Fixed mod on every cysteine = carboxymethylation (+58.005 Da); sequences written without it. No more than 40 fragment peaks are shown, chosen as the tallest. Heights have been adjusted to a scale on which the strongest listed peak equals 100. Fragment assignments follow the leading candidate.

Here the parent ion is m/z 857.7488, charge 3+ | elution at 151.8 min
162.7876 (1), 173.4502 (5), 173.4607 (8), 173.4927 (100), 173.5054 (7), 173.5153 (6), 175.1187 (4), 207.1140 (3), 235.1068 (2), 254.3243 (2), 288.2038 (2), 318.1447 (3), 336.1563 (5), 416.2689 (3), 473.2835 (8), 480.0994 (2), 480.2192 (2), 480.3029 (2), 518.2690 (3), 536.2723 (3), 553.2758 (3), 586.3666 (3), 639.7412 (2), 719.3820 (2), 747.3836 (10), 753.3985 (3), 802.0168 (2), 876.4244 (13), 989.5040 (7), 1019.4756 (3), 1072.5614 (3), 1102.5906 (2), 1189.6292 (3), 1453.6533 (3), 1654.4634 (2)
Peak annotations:
175.1187	y1 +R
288.2038	y2 +I
473.2835	y4 +GQ
586.3666	y5 +L
747.3836	y6 +C
876.4244	y7 +E
989.5040	y8 +L
1102.5906	y9 +L
1189.6292	y10 +S
235.1068	b2 +AY
336.1563	b3 +T
536.2723	b5 +IS
318.1447	b3-H2O
207.1140	a2
Candidates, best first:
1. AYTISPSSVEDTMSLLECLGQIR (very strong, 99%)
Modifications: only the fixed ones
Formula: C109H179N27O40S2
Theoretical neutral mass: 2570.2244 Da
Precursor mass error: +0.1 ppm
Share of listed intensity explained: 30%
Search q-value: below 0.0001
Neutral mass: 2570.225 Da
Stretches of unproven order: A1-Y2, I4-S5, P6-M13, G20-Q21

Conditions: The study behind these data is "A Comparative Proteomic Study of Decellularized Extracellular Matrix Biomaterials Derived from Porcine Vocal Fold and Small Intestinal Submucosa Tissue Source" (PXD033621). Sample from Sus scrofa. Conditions of this sample: material: vocal fold; treatment: native (not decellularized). The proteins had been digested by trypsin. MS instrument: Orbitrap Fusion.